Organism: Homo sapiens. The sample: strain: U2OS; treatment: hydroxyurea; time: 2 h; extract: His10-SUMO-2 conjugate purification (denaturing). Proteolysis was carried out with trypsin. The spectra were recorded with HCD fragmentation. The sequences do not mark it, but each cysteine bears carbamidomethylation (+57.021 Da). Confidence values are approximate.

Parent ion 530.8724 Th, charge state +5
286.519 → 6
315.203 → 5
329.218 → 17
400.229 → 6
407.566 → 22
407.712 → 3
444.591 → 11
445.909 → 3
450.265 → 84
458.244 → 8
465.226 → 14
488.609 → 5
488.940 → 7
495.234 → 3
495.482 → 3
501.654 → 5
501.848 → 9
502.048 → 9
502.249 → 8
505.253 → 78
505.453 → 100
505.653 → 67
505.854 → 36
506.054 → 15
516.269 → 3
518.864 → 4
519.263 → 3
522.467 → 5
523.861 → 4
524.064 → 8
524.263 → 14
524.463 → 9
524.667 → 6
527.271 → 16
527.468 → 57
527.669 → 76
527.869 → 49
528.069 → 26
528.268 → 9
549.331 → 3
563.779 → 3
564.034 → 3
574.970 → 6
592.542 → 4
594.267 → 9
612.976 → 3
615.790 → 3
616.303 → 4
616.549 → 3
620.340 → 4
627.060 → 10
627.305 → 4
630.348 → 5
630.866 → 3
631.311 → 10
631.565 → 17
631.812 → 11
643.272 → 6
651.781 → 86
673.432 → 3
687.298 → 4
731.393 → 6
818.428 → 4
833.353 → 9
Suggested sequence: KRDREEDEEDAYERRKLERK
Match confidence: high
Chemical formula: C108H180N38O40; Theoretical neutral mass: 2649.3219 Da; Share of listed intensity explained: 74%; Cleavages seen: 9 of 19; Protein match: RNA-binding protein 25 (RBM25, P49756); Location: 430-449; Protein's organism: Homo sapiens; Neutral mass: 2649.326 Da
Assignments: y_7+++ 329.218, b_3 400.229, b_6++ 407.712, y_10+++ 450.265, b_7++ 465.226, y_11+++ 488.609, y_11+++ isotope 488.940, y_19^5 505.253, y_19^5 isotope 505.453, y_19^5 2nd isotope 505.653, y_19^5 3rd isotope 505.854, p-H2O^5 527.271, p-NH3^5 527.468, p-NH3^5 isotope 527.669, p-NH3^5 2nd isotope 527.869, p-NH3^5 3rd isotope 528.069, y_8-NH3++ 549.331, b_9++ 594.267, y_14+++ 612.976, y_9-NH3++ 630.866, b_10-NH3++ 643.272, b_10++ 651.781, y_5 673.432, b_11++ 687.298, b_13++ 833.353